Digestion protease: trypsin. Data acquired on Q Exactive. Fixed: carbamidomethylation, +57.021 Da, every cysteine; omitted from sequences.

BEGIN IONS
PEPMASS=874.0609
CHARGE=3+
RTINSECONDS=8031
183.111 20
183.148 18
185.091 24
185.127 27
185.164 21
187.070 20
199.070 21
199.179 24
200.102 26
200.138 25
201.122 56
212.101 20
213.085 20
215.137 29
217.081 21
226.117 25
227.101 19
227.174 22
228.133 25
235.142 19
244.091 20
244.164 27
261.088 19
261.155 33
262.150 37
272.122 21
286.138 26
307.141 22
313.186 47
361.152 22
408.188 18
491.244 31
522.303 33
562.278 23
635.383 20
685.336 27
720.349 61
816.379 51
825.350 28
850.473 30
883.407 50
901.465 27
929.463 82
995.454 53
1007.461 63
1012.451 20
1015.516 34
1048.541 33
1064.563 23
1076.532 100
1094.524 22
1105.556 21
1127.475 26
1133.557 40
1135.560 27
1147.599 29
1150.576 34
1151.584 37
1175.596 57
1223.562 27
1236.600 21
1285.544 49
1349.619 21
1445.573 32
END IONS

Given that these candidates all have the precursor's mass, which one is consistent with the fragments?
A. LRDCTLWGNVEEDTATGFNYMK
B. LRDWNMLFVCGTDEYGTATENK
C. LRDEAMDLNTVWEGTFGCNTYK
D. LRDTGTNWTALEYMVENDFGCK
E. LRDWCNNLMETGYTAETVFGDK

It's B: LRDWNMLFVCGTDEYGTATENK. Ion types: b and y; matched: 0 for A, 14 for B, 0 for C, 1 for D and 0 for E.

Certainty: 99%
Annotated peaks:
ion	m/z
y2	261.155
y4	491.244
y5	562.278
b5	685.336
y7	720.349
b6	816.379
y8	883.407
a7	901.465
b7	929.463
y9	1012.451
b8	1076.532
y10	1127.475
a9	1147.599
b9	1175.596
y12	1285.544
y13	1445.573